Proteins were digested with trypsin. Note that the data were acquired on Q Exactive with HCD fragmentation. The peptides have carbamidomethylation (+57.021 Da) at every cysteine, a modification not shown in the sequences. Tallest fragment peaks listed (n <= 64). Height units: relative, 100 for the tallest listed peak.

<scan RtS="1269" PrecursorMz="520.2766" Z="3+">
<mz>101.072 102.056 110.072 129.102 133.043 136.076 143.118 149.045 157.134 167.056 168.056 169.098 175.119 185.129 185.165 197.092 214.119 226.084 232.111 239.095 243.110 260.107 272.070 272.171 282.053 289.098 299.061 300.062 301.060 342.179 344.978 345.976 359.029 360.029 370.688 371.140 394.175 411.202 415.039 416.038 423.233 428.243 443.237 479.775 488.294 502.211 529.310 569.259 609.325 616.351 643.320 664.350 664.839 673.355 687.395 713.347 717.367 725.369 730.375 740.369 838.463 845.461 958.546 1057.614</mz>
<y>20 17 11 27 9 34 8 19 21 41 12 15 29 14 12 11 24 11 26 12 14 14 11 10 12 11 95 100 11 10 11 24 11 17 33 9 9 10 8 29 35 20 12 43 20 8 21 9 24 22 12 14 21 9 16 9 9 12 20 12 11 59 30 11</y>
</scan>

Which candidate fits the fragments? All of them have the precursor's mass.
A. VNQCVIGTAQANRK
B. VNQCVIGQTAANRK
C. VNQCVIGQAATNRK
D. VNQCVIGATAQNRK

VNQCVIGTAQANRK, candidate A. Series b and y, matched ions: 15 for A, 13 for B, 12 for C and 13 for D.

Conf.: 99%
Identified fragments: 488.29 [y4]; 616.35 [y5]; 687.40 [y6]; 845.46 [y8]; 423.23 [y8^2]; 958.55 [y9]; 479.78 [y9^2]; 1057.61 [y10]; 529.31 [y10^2]; 609.33 [y11^2]; 673.36 [y12^2]; 730.38 [y13^2]; 214.12 [b2]; 342.18 [b3]; 502.21 [b4]; 129.10 [y1-18]; 664.35 [y12-18^2]; 664.84 [y12-17^2]; 197.09 [b2-17]; 101.07 [immonium Q]; 133.04 [immonium C(cam)]